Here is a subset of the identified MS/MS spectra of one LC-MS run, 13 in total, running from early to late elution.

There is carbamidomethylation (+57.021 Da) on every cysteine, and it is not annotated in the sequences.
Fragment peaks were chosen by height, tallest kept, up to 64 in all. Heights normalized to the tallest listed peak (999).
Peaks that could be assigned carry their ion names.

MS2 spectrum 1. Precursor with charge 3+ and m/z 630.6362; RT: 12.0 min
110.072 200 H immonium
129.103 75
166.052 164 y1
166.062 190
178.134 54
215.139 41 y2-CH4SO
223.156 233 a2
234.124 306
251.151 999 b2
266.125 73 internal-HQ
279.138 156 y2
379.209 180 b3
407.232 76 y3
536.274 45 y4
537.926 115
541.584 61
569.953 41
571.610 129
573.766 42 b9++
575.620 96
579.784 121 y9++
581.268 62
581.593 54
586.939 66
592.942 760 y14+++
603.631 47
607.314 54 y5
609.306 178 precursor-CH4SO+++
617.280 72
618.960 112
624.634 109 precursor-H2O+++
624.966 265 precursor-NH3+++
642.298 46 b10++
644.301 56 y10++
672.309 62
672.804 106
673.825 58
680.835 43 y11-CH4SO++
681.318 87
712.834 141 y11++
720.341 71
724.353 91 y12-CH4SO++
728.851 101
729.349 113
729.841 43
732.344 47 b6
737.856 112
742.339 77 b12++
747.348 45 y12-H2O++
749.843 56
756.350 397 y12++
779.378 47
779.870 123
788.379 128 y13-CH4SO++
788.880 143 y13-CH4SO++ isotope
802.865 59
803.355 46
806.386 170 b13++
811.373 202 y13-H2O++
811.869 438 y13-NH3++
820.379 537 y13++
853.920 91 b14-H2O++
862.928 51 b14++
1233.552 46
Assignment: LHQSHEEREHAEKLM(ox)
How sure: 99%
Other possibilities: none
Modified residues: oxidation on M15 | Share of listed intensity explained: 71% | Order not fixed by the main ion series: E7-E9

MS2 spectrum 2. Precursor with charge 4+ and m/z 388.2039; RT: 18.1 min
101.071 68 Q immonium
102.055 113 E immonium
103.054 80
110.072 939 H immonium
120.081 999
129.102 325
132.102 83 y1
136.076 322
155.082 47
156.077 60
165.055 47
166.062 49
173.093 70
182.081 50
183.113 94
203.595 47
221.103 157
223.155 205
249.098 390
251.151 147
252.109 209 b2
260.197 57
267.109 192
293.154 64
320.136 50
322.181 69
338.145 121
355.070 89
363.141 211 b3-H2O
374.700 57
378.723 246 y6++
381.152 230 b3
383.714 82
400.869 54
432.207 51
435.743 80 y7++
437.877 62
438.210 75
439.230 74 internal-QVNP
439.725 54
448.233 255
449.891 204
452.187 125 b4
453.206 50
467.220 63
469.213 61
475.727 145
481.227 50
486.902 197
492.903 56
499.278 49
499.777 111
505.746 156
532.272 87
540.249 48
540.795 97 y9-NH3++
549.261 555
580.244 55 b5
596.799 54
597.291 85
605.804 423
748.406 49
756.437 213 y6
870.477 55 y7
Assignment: HNEAQVNPERKNL at M+1
How sure: 99%
Other possibilities: none
Modified residues: none | Share of listed intensity explained: 29% | Order not fixed by the main ion series: H1-N2, P8-N12

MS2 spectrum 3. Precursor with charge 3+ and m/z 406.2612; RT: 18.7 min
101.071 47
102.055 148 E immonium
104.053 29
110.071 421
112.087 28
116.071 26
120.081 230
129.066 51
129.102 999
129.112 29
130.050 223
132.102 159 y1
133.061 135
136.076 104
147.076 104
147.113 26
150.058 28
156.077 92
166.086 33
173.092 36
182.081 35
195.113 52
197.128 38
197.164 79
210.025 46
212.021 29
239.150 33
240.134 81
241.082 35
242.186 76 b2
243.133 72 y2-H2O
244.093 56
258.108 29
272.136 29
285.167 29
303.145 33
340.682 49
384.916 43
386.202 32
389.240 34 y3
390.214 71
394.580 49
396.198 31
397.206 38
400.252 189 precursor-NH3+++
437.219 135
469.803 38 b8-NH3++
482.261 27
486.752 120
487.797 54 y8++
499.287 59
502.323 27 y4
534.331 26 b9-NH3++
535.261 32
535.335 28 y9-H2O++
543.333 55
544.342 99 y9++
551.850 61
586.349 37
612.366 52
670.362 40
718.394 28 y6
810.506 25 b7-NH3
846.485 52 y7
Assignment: KLKKSELKEL at M+1
How sure: 90%
Other possibilities: none
Modified residues: none | Share of listed intensity explained: 20% | Order not fixed by the main ion series: S5-E6, K8-E9

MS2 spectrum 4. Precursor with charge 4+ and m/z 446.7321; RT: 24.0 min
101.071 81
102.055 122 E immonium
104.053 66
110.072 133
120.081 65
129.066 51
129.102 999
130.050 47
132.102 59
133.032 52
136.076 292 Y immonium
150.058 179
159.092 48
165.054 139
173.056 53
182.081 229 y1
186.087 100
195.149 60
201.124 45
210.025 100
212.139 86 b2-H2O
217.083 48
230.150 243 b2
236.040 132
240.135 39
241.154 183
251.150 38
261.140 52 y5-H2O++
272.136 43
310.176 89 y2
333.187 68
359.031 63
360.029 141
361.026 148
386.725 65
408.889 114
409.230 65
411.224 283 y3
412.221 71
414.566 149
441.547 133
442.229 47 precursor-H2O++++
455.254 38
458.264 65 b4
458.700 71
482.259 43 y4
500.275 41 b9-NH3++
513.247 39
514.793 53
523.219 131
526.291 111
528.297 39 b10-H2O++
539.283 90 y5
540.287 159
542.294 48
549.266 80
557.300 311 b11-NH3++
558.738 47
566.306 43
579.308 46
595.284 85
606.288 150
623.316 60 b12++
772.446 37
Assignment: KTVEKITSEGGDGATKY
How sure: 90%
Other possibilities: none
Modified residues: none | Share of listed intensity explained: 30% | Order not fixed by the main ion series: K1-T2, V3-E4, K5-D12

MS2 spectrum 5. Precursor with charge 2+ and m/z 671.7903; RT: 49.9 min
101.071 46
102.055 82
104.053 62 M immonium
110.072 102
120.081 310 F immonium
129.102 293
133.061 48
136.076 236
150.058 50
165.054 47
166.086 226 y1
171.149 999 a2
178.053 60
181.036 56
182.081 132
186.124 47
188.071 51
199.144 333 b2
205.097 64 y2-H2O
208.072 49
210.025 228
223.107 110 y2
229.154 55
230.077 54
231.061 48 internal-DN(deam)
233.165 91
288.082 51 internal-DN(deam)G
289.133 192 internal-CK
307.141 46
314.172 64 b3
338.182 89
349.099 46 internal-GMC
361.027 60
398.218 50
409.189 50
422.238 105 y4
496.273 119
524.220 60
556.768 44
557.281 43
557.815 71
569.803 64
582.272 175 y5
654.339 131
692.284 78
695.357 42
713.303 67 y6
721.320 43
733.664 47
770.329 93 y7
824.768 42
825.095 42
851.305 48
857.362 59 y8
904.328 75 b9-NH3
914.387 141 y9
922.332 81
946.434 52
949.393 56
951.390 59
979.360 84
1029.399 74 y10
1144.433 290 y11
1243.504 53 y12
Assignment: VVDN(deam)GSGMCKAGF
How sure: 99%
Other possibilities: none
Modified residues: deamidation on N4 | Share of listed intensity explained: 53% | Order not fixed by the main ion series: K10-A11

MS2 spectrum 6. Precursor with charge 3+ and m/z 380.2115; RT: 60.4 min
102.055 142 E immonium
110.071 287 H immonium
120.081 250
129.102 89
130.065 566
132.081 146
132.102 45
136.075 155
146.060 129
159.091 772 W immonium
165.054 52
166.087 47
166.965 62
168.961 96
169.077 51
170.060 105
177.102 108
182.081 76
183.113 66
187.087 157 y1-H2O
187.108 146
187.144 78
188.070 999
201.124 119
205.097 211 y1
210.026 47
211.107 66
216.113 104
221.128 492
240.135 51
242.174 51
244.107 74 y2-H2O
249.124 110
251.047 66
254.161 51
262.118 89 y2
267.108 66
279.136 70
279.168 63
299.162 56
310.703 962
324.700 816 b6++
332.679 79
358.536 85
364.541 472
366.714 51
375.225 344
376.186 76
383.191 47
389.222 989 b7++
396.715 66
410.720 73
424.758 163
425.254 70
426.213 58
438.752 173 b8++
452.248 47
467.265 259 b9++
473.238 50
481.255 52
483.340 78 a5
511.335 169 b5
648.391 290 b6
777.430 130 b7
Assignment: LGRLAHEVGW at M+1
How sure: 99%
Other possibilities: none
Modified residues: none | Share of listed intensity explained: 39% | Order not fixed by the main ion series: L1-A5

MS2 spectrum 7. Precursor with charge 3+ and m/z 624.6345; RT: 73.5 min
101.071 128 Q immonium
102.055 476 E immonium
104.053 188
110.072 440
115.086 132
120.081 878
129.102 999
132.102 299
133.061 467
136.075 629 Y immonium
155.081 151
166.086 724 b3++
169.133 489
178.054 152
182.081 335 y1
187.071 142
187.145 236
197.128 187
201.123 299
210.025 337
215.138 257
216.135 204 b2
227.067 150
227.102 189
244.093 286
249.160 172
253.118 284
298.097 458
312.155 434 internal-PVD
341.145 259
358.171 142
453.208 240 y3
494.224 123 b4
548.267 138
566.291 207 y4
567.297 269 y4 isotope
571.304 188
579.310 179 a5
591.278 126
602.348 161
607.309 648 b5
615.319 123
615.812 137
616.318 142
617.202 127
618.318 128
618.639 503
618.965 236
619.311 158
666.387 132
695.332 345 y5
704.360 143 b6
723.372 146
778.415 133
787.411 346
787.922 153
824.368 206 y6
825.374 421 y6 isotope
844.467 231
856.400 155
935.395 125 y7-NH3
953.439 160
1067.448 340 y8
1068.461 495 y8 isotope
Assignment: SKDYIPVDQEELRDY at M+2
How sure: 99%
Other possibilities: none
Modified residues: none | Share of listed intensity explained: 37% | Order not fixed by the main ion series: S1-K2, D8-Q9, R13-D14

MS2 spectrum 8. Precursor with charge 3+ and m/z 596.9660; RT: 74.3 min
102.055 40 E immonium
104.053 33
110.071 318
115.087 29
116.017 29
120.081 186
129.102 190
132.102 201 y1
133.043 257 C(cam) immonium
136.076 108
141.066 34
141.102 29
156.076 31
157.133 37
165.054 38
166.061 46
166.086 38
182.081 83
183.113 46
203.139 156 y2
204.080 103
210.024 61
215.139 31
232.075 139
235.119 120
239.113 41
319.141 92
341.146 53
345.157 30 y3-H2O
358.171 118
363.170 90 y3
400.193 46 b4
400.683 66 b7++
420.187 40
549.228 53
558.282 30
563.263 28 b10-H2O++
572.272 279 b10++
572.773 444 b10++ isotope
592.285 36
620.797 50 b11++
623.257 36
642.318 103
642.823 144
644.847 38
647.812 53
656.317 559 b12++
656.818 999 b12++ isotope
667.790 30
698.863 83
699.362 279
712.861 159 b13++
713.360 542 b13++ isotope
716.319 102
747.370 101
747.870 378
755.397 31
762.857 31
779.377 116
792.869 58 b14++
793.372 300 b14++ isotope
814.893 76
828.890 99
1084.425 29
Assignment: RAGDREDITEPAICAL at M+2
How sure: 99%
Other possibilities: none
Modified residues: only the fixed ones | Share of listed intensity explained: 52% | Order not fixed by the main ion series: R1-D4, R5-D7, I8-E10

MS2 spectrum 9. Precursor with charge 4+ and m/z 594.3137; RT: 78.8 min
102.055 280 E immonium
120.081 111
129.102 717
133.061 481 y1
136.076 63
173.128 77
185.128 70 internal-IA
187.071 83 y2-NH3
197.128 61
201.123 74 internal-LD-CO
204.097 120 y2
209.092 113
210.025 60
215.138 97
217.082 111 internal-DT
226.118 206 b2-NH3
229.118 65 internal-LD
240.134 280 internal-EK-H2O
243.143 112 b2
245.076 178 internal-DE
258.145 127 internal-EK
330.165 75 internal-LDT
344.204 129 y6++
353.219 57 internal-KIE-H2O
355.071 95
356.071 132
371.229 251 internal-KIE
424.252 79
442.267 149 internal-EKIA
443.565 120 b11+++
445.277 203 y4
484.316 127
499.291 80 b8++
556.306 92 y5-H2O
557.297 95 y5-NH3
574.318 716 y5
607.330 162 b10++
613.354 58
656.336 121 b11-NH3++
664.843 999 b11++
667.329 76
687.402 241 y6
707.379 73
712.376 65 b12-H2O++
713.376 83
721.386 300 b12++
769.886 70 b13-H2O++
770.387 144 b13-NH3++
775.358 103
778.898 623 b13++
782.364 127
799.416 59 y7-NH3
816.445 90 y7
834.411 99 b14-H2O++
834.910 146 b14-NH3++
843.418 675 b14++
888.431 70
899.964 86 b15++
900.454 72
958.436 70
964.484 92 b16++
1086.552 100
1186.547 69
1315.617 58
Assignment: NKKIERLDTDDLDEIEKIAN at M+2
How sure: 98%
Other possibilities: none
Modified residues: none | Share of listed intensity explained: 75% | Order not fixed by the main ion series: N1-K2, K3-D8, T9-D10, K17-I18

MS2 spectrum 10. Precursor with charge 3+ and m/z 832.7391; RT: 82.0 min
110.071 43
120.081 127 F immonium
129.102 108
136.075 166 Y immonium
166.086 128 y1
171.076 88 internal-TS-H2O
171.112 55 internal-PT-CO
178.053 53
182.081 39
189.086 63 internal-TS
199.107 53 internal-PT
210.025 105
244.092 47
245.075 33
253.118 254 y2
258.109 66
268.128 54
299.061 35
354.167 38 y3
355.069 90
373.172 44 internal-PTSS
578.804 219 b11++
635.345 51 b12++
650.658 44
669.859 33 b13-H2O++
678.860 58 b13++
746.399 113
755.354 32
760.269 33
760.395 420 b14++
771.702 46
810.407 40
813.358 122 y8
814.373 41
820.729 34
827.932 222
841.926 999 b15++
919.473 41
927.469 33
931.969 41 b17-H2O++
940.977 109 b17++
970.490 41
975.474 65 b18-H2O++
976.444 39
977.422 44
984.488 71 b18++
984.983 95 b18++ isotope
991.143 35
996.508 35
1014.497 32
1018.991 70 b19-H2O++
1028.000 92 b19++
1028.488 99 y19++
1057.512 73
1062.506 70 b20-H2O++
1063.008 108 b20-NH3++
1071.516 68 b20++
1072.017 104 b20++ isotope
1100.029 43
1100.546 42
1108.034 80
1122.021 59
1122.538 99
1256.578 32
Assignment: RPVSASRSSLDLSYYPTSSSTSF at M+1
How sure: 99%
Other possibilities: none
Modified residues: none | Share of listed intensity explained: 66% | Order not fixed by the main ion series: R1-S4, A5-D11, P16-T17

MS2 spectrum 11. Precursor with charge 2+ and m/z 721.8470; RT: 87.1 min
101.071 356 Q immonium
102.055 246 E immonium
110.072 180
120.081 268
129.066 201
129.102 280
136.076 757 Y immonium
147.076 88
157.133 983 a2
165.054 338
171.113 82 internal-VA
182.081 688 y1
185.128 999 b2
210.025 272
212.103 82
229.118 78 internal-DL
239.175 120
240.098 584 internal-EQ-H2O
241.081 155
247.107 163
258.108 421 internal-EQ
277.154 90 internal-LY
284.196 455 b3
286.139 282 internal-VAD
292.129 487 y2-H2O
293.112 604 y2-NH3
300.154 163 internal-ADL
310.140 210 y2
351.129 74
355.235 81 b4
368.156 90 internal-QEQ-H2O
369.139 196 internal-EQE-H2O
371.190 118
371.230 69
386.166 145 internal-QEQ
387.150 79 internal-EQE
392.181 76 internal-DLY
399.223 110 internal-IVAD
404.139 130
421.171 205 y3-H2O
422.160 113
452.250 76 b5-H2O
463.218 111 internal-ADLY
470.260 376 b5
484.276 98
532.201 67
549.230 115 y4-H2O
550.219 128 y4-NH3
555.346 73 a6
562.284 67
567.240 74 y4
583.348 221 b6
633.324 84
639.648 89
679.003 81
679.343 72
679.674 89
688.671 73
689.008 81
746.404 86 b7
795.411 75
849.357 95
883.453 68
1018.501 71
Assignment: AIVADLYEQEQY at M+1
How sure: 99%
Other possibilities: none
Modified residues: none | Share of listed intensity explained: 72% | Order not fixed by the main ion series: A1-I2, Q9-E10

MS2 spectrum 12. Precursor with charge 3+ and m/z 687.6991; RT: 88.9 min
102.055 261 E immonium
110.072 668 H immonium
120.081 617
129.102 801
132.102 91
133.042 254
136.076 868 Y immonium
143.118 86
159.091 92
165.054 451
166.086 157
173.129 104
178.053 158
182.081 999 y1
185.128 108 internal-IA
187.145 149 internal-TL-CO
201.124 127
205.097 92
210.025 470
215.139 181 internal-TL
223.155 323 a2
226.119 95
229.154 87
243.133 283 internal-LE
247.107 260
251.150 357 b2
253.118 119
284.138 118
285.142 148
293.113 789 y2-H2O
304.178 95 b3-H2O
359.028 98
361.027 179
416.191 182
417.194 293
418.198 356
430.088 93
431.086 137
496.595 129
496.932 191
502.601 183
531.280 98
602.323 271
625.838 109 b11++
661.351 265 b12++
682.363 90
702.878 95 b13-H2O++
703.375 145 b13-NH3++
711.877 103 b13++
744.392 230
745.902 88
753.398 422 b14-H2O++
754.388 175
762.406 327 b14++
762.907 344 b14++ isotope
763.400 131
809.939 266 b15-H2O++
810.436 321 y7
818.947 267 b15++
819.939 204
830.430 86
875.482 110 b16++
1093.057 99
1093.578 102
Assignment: HIAAKKNQMDIATTLLEY at M+1
How sure: 90%
Other possibilities: none
Modified residues: none | Share of listed intensity explained: 50% | Order not fixed by the main ion series: H1-I2, A3-I11

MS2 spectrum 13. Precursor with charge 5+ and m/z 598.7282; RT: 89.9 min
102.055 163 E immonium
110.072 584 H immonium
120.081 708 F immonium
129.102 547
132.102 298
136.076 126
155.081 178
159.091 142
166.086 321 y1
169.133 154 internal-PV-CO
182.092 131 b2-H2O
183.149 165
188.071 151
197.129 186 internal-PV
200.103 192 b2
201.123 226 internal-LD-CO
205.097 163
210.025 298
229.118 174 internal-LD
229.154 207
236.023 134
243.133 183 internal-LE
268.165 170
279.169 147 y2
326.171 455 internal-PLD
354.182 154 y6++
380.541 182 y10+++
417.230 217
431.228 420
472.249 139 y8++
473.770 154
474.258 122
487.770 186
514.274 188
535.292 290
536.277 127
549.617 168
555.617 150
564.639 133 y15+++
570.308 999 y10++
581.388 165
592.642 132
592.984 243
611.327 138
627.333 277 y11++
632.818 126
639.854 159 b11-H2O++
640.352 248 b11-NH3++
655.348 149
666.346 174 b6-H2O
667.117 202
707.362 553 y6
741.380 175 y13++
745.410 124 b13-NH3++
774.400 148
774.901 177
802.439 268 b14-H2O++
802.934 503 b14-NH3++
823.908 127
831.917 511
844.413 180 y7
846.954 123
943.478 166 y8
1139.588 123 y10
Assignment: QAILEENKEKLPLDINPVVHPHGHIF at M+2
How sure: 85%
Other possibilities: none
Modified residues: none | Share of listed intensity explained: 54% | Order not fixed by the main ion series: Q1-A2, I3-L11, P12-L13, D14-I15, P17-V18, P21-H24

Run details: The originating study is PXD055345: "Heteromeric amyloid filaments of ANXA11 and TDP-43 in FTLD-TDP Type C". Organism(s): Homo sapiens. Sample conditions: material: prefrontal cortex, sarkosyl-insoluble filament extract; clinical group: FTLD-TDP type C; extract: sarkosyl-insoluble, chymotrypsin digest; fraction: 1. Protease for the digest: chymotrypsin. Fragmentation: HCD; instrument: Q Exactive Plus.